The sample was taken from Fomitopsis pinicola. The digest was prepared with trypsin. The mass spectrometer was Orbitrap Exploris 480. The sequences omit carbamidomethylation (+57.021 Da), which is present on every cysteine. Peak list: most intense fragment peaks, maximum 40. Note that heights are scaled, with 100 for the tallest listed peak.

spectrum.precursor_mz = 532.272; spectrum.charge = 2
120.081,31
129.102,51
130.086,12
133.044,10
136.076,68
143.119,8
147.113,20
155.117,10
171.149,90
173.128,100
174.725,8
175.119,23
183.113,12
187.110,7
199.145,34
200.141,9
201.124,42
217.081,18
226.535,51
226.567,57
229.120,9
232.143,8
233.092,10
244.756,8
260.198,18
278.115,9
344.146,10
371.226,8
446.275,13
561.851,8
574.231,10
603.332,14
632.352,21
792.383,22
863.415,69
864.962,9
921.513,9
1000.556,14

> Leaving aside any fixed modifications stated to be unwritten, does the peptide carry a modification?
The answer is no.

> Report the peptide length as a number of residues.
Its length is 9 residues.

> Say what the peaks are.
y1 +R at 175.119, y2 +G at 232.143, y4 +TL at 446.275, y5 +W at 632.352, y6 +C at 792.383, y7 +A at 863.415, b2 +SI at 201.124, b2-18 at 183.113, a2 at 173.128, immonium C(cam) at 133.044

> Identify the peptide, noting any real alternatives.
{"SIACWTLGR": 0.99}

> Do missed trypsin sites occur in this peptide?
The peptide contains none.

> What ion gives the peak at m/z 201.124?
m/z 201.124 is labelled b2, which refers to the first 2 residues (SI), charge 1+.